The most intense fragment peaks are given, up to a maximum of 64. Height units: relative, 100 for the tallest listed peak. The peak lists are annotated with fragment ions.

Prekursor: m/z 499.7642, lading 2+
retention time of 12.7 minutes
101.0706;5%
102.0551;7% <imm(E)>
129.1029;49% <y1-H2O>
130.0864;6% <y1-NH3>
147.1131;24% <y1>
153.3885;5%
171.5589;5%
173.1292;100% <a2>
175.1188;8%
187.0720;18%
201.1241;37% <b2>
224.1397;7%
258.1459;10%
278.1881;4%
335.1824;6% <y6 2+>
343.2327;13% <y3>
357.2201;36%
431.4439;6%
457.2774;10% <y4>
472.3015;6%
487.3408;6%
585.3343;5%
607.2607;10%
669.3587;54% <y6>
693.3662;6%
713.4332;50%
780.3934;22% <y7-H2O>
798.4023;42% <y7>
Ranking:
* TVEPDNPVK [0.99]
Chemical formula: C43H71N11O16 | Monoisotopic mass: 997.5080 Da | Matched intensity: 66% | Backbone bonds with an ion: 5 of 8 | From protein: Carbon monoxide dehydrogenase (SAMN02745219_00985, A0A1M6DNM0) | Residues: 440-448 | Measured neutral mass: 997.514 Da | Order not shown by the fragments: T1-V2, P4-D5, P7-V8

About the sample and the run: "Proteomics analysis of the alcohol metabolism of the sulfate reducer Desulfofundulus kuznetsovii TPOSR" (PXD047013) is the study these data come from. Biological source: Desulfofundulus sp. TPOSR. Sample conditions: strain: TPOSR (DSM 110707); genome: GCF_011393055.1; material: cells; treatment: lactate (20 mM) as electron donor; time: mid-exponential phase. Proteins were subjected to digestion with trypsin. Note that the data were acquired on Orbitrap Exploris 480 with HCD fragmentation.